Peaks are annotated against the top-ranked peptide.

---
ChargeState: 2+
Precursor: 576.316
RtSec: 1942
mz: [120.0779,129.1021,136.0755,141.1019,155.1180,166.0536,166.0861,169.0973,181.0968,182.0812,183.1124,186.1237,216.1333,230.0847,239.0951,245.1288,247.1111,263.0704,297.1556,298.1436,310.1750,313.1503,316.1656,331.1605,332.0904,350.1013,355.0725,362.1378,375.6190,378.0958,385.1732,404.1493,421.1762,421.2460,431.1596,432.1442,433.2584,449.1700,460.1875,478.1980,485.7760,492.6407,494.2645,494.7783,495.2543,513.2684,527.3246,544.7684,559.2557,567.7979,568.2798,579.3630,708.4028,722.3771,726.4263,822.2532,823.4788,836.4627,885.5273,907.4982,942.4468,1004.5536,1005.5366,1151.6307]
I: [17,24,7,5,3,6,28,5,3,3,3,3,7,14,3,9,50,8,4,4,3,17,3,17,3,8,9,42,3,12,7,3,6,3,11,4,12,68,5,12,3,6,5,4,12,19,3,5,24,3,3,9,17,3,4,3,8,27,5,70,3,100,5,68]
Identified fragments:
y(1) +Y	182.0812
y(2) +K	310.1750
y(4) +LR	579.3630
y(5) +E	708.4028
y(6) +Q	836.4627
y(7) +A	907.4982
y(8) +P	1004.5536
b(2) +FP	245.1288
b(3) +A	316.1656
b(8) 2+	485.7760
y(8)-NH3 2+	494.2645
precursor-NH3 2+	567.7979
int. PAQ	297.1556
immonium Y	136.0755
Ranked matches:
- FPAQELRKY	secure, 99%
Modified residues: none
Formula: C54H82N14O14
Matched intensity: 31%
Bonds covered: 7 of 8
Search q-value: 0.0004
Source protein: Transcription elongation factor SPT5 (SUPT5H, O00267)
Residues: 463-471
Protein's organism: Homo sapiens
Residues the ladder does not order: L6-R7

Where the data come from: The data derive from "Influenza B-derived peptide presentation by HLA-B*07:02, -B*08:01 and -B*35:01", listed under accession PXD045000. The analysed material came from Homo sapiens. Protease: none. Instrument for these spectra: Q Exactive.